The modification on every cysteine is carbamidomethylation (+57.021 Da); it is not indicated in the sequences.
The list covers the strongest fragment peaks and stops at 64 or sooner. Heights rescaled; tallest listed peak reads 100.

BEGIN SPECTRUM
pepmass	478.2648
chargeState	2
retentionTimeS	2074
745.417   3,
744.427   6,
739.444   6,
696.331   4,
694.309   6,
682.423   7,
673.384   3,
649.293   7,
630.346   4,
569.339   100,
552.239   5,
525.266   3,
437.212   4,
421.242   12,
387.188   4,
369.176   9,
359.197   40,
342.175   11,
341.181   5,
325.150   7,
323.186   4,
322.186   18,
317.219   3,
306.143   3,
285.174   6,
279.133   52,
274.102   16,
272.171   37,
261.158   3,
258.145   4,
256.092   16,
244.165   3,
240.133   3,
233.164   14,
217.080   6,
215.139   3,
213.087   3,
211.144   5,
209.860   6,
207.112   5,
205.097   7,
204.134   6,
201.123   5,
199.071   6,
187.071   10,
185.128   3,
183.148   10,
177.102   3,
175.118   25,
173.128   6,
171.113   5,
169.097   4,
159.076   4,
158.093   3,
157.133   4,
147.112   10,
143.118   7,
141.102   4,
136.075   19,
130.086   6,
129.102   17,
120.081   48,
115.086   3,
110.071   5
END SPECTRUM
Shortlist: {"SQ[+0.9840]GLPIPSR": "98%"}
Mods: deamidation on Q2; Calculated monoisotopic mass: 954.5134 Da; Precursor mass error: +1.7 ppm; Share of listed intensity explained: 38%; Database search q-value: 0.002; Source protein: Matrix extracellular phosphoglycoprotein (MEPE, Q9NQ76); Protein positions: 433-441; Measured neutral mass: 954.515 Da; Order taken from the database: S1-Q2, P5-I6, P7-S8
Fragment ions: 158.09 = y1-NH3, 175.12 = y1, 199.07 = b2-H2O, 217.08 = b2, 256.09 = b3-H2O, 274.10 = b3, 285.17 = y5(2+), 342.18 = y3-NH3, 359.20 = y3, 369.18 = b4-H2O, 387.19 = b4, 569.34 = y5, 682.42 = y6, 739.44 = y7

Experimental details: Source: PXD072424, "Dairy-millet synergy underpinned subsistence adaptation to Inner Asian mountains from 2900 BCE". Sample species: Homo sapiens. Sample details: material: dental calculus; extract: EDTA demineralization, FASP tryptic digest. Digest: trypsin. Instrument = Q Exactive HF.